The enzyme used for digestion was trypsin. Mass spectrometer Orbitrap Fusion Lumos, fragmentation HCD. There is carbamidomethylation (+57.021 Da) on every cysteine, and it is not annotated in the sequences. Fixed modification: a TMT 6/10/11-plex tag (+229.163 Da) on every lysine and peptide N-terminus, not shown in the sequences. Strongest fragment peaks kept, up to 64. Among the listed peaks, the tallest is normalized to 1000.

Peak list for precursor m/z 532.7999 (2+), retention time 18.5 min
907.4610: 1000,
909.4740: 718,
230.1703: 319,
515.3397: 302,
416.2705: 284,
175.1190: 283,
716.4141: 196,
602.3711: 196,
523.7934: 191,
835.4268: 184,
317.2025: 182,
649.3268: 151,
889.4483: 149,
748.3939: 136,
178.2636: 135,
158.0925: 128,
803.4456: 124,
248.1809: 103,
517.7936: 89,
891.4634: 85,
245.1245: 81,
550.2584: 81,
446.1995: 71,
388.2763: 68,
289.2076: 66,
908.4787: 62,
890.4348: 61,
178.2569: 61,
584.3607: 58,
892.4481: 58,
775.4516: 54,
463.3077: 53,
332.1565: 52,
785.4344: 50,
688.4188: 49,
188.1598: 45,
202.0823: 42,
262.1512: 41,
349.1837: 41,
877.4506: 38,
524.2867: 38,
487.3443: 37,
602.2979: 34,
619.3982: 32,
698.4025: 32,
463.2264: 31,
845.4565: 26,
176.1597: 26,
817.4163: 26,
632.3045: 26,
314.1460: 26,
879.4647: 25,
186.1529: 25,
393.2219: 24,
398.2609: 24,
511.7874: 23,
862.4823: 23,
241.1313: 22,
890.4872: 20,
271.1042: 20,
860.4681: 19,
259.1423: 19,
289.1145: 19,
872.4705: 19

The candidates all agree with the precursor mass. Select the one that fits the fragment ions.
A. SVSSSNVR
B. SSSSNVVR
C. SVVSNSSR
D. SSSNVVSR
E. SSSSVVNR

Pick C, SVVSNSSR.

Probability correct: 0.99
Interpreted peaks: whole tag (230.1703) | b3 (515.3397) | b2 (416.2705) | y1 (175.1190) | b5 (716.4141) | b4 (602.3711) | prec-H2O++ (523.7934) | b1 (317.2025) | y6 (649.3268) | y7 (748.3939) | y1-NH3 (158.0925) | b6 (803.4456) | y2-NH3 (245.1245) | y5 (550.2584) | y4-NH3 (446.1995) | a2 (388.2763) | a1 (289.2076) | b4-H2O (584.3607) | a6 (775.4516) | y3-NH3 (332.1565) | b6-H2O (785.4344) | a5 (688.4188) | int. SN (202.0823) | y2 (262.1512) | y3 (349.1837) | prec-NH3++ (524.2867) | a3 (487.3443) | b5-H2O (698.4025) | y4 (463.2264) | y6-NH3 (632.3045) | b2-H2O (398.2609) | a7 (862.4823) | b7 (890.4872) | int. SNS-H2O (271.1042) | int. SNS (289.1145) | b7-H2O (872.4705)